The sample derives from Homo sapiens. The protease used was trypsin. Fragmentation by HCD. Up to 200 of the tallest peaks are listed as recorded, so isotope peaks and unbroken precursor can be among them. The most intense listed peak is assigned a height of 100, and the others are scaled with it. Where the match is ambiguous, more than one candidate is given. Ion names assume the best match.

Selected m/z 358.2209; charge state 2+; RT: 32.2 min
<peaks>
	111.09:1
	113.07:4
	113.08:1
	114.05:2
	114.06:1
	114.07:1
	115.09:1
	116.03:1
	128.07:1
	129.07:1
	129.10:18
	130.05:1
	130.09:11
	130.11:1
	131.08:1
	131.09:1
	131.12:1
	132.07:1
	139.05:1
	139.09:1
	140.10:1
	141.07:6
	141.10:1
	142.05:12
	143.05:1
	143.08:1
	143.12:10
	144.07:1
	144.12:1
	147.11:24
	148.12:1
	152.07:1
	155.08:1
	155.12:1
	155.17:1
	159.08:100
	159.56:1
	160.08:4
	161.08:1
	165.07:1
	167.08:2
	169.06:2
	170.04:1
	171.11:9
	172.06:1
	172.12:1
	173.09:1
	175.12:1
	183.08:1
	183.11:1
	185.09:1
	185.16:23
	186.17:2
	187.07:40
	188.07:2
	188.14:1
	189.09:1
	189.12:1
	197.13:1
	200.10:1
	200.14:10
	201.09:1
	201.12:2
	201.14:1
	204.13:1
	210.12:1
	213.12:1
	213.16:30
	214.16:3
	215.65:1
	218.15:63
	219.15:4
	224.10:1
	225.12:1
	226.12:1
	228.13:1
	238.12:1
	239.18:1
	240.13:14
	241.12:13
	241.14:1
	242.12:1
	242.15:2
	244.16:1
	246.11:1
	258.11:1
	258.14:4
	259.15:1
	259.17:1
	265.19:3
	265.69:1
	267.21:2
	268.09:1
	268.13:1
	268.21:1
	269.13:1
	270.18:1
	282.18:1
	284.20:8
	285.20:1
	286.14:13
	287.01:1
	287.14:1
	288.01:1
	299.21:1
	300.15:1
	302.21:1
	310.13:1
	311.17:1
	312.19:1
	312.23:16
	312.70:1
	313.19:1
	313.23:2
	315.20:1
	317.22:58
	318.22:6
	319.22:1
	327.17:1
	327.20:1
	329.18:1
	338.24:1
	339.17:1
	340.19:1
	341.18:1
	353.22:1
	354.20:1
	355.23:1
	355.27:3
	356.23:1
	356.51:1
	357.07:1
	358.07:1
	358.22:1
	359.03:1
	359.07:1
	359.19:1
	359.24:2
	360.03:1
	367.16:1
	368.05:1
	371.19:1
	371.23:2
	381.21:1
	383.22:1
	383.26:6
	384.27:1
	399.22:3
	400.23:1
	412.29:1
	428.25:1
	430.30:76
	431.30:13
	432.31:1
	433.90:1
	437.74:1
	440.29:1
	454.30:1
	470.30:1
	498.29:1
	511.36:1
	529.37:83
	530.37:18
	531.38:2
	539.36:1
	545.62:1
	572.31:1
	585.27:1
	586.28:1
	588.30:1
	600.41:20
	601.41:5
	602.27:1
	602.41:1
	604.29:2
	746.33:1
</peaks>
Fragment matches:
147.11	y1
218.15	y2
317.22	y3
430.30	y4
215.65	y4²⁺
529.37	y5
265.19	y5²⁺
600.41	y6
187.07	b2
286.14	b3
399.22	b4
498.29	b5
129.10	y1-H2O
130.09	y1-NH3
200.14	y2-H2O
201.12	y2-NH3
299.21	y3-H2O
412.29	y4-H2O
169.06	b2-H2O
170.04	b2-NH3
268.13	b3-H2O
381.21	b4-H2O
159.08	a2
258.14	a3
371.23	a4
143.12	int(AV-CO)
171.11	int(AV)
185.16	int(VI-CO)
213.16	int(VI)
284.20	int(AVI)
312.23	int(VIV)
383.26	int(AVIV)
130.11	y1-H2O M+1
131.09	y1-NH3 M+1
144.12	int(AV-CO) M+1
148.12	y1 M+1
160.08	a2 M+1
172.12	int(AV) M+1
186.17	int(VI-CO) M+1
188.07	b2 M+1
201.14	y2-H2O M+1
214.16	int(VI) M+1
219.15	y2 M+1
259.15	a3 M+1
265.69	y5²⁺ M+1
269.13	b3-H2O M+1
287.14	b3 M+1
313.23	int(VIV) M+1
318.22	y3 M+1
319.22	y3 M+2
384.27	int(AVIV) M+1
400.23	b4 M+1
431.30	y4 M+1
432.31	y4 M+2
530.37	y5 M+1
531.38	y5 M+2
601.41	y6 M+1
602.41	y6 M+2
Ranking: {"N(+0.98)AVIVAK": "99%"}
PTMs: deamidation on N1; Molecular formula: C32H58N8O10; Calculated monoisotopic mass: 714.4276 Da; Mass error: -0.5 ppm; Explained intensity: 87%; Bonds covered: 6 of 6; Precursor neutral mass: 714.427 Da; Order not fixed by the main ion series: none